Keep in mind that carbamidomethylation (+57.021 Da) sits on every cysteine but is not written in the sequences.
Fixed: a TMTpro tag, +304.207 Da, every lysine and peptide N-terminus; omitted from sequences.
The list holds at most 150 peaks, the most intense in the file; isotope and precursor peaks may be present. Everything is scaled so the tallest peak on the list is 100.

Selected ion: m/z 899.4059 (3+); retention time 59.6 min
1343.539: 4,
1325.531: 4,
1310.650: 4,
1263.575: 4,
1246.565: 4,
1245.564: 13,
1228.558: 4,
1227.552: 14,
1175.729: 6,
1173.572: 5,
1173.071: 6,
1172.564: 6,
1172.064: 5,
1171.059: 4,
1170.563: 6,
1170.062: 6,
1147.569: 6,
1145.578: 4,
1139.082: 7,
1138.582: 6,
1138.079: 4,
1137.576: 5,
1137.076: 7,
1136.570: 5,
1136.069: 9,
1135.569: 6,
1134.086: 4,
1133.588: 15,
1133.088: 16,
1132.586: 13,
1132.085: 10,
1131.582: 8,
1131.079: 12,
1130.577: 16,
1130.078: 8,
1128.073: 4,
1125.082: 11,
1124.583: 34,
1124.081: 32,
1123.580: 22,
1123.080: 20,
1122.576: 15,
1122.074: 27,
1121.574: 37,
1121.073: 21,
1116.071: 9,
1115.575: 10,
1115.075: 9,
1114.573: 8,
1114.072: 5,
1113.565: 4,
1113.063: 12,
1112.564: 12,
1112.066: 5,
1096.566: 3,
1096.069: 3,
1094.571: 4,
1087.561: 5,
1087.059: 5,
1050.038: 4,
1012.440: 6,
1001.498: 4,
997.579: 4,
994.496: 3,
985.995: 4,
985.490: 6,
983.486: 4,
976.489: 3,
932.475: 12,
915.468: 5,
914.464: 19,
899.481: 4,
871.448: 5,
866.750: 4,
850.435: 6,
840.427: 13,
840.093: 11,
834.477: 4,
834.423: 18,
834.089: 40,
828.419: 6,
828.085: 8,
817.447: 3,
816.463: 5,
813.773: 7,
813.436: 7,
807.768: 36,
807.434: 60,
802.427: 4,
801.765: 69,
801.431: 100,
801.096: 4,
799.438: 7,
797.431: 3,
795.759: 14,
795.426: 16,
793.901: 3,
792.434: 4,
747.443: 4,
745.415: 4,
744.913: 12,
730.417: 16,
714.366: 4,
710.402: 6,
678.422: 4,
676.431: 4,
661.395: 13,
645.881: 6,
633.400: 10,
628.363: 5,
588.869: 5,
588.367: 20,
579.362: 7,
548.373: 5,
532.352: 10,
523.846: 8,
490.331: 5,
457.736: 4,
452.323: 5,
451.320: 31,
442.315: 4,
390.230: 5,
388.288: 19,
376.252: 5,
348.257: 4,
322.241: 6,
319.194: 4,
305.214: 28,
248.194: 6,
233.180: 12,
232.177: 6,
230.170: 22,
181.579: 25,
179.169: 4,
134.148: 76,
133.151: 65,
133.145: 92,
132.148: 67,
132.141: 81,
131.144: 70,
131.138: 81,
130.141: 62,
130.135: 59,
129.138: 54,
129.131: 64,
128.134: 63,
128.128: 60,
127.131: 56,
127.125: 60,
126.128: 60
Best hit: ARES(+79.97)S(+79.97)DS(+79.97)EDEYKK (prob. 85%)
PTMs: phosphorylation on S4, phosphorylation on S5 and phosphorylation on S7
Formula: C86[13C]21H176N21[15N]6O46P3
Error: -1.6 ppm
Matched intensity: 51%
Cleavages seen: 10 of 12
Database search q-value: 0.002
From protein: Histone-lysine N-methyltransferase SETD2 (Setd2, E9Q5F9)
Organism: Mus musculus
Measured neutral mass: 2695.196 Da
Interpreted peaks:
| m/z | ion |
|---|---|
| 133.145 | reporter ion |
| 132.141 | reporter ion |
| 131.138 | reporter ion |
| 134.148 | reporter ion |
| 131.144 | reporter ion |
| 132.148 | reporter ion |
| 133.151 | reporter ion |
| 129.131 | reporter ion |
| 128.134 | reporter ion |
| 130.141 | reporter ion |
| 127.125 | reporter ion |
| 128.128 | reporter ion |
| 126.128 | reporter ion |
| 130.135 | reporter ion |
| 127.131 | reporter ion |
| 129.138 | reporter ion |
| 451.320 | y1 |
| 305.214 | cleaved tag |
| 588.367 | y4++ |
| 730.417 | b4-H3PO4 |
| 661.395 | b3 |
| 744.913 | y7-H3PO4++ |
| 532.352 | b2 |
| 633.400 | a3 |
| 523.846 | y3++ |
| 579.362 | y4-H2O++ |
| 1175.729 | y4 |
| 1012.440 | b6-H3PO4 |
| 710.402 | y6++ |
| 645.881 | y5++ |
| 376.252 | b1 |
| 588.869 | y4++ iso1 |
| 452.323 | y1 iso1 |
| 866.750 | precursor-H3PO4+++ |
| 442.315 | y2++ |
| 745.415 | y7-H3PO4++ iso1 |
| 348.257 | a1 |
| 793.901 | y7++ |

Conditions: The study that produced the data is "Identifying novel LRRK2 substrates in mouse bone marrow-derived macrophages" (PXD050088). Species: Mus musculus. The protease here was trypsin. Mass spectrometer: Orbitrap Eclipse. Fragmentation method: HCD.